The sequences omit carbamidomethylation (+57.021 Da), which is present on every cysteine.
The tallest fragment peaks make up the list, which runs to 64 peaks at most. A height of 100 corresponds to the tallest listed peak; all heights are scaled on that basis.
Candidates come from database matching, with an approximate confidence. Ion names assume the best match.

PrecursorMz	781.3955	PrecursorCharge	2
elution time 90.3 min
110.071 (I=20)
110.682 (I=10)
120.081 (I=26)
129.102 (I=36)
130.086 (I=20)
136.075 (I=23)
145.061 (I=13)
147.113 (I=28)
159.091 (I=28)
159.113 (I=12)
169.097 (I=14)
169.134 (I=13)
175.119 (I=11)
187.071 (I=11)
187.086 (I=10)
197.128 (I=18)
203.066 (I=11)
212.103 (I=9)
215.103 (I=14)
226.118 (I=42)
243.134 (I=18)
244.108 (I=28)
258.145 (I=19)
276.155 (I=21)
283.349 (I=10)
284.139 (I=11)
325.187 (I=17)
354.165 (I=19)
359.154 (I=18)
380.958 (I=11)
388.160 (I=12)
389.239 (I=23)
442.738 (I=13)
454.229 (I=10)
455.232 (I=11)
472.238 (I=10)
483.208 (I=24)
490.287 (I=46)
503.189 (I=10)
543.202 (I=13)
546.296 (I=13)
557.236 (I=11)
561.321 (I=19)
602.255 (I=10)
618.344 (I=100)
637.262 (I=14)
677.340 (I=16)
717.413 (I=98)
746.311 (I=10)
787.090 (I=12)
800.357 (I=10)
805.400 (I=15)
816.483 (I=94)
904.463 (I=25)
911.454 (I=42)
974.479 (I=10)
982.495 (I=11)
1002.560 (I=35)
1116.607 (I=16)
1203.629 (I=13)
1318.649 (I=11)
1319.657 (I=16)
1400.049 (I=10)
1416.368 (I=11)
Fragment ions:
mz,ion
147.113,y1
276.155,y2
389.239,y3
490.287,y4
561.321,y5
618.344,y6
717.413,y7
816.483,y8
1002.560,y9
1116.607,y10
1203.629,y11
145.061,b2
359.154,b4
746.311,b7
129.102,y1-H2O
130.086,y1-NH3
258.145,y2-H2O
226.118,b3-H2O
543.202,b6-NH3
203.066,internal DS
215.103,internal VD
243.134,internal LE
388.160,internal SNW
503.189,internal DSNW
159.091,imm. W
First choice: GSVDSNWVVGATLEK
Match confidence: 99%
Could also be: none
Intensity explained: 57%
Backbone bonds with an ion: 12 of 14
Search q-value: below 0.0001
Protein's organism: Dicentrarchus labrax
Observed mass: 1560.776 Da
Residues the ladder does not order: G1-S2, V3-D4
Another precursor seems to contribute: GWEEGVVQMSVGQR (2+, m/z 781.37): y1 175.119, b2 244.108, y5 546.296, y6 677.340, y7 805.400, y8 904.463

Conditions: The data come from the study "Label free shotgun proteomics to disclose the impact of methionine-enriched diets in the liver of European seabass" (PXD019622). The sample comes from Dicentrarchus labrax. Experimental condition: material: liver; time: 85 days of feeding. Protein digestion was performed with trypsin. Instrument | Q Exactive.